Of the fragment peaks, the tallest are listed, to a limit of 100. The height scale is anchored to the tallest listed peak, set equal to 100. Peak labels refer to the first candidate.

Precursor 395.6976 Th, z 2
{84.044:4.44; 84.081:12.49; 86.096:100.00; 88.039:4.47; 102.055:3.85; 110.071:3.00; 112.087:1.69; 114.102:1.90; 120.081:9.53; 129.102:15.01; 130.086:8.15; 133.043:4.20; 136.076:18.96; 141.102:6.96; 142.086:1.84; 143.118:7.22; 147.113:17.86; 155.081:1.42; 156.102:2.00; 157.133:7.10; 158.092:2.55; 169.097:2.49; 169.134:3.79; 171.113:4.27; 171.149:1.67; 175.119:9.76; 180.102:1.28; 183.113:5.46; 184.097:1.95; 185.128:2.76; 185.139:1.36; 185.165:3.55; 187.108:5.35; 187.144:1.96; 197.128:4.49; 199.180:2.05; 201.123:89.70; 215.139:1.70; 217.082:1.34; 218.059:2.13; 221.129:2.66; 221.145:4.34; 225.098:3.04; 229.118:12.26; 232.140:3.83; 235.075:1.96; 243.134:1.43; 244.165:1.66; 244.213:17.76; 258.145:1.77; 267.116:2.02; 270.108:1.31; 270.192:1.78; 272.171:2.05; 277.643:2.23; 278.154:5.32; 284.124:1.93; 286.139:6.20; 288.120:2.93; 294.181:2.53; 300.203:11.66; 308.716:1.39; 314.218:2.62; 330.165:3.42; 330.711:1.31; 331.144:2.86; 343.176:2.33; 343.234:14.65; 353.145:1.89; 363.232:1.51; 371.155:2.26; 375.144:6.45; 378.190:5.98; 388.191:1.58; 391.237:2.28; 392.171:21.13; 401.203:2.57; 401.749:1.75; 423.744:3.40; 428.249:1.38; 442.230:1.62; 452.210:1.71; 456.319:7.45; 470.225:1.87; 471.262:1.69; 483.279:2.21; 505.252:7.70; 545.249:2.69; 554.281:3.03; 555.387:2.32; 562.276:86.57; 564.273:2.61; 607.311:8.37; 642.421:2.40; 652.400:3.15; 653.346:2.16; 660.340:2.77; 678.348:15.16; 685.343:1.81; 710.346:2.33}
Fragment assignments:
y(1): 175.119
y(2): 232.140
y(3): 392.171
y(4): 505.252
y(5): 562.276
b(2): 229.118
b(3): 286.139
y(1)-NH3: 158.092
y(3)-NH3: 375.144
y(5)-NH3: 545.249
a(1): 88.039
a(2): 201.123
a(3): 258.145
int LG-CO: 143.118
int LG: 171.113
int C[Carbamidomethyl]G: 218.059
int GIC[Carbamidomethyl]: 331.144
imm(L/I): 86.096
imm(R-NH3): 112.087
imm(C(cam)): 133.043
Leading candidate: DLGIC[Carbamidomethyl]GR (secure)
Modified residues: carbamidomethylation on C5
Molecular formula: C31H55N11O11S
Calculated monoisotopic mass: 789.3803 Da
Cleavages seen: 5 of 6
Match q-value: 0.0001
Protein: aspartyl aminopeptidase (EHI_021340, C4M049)
Location: 118-124
Stretches of unproven order: D1-L2

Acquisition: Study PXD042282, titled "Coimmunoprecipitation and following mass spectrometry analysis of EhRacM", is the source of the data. Sample species: Entamoeba histolytica HM-1:IMSS. Sample conditions: strain: HM-1:IMSS; material: trophozoites; genotype: empty vector (pEhEx-HA mock); treatment: DSP crosslinking; medium: BIS medium; extract: anti-HA co-immunoprecipitation eluate. Digest: trypsin. The spectra were recorded on Orbitrap Fusion Lumos.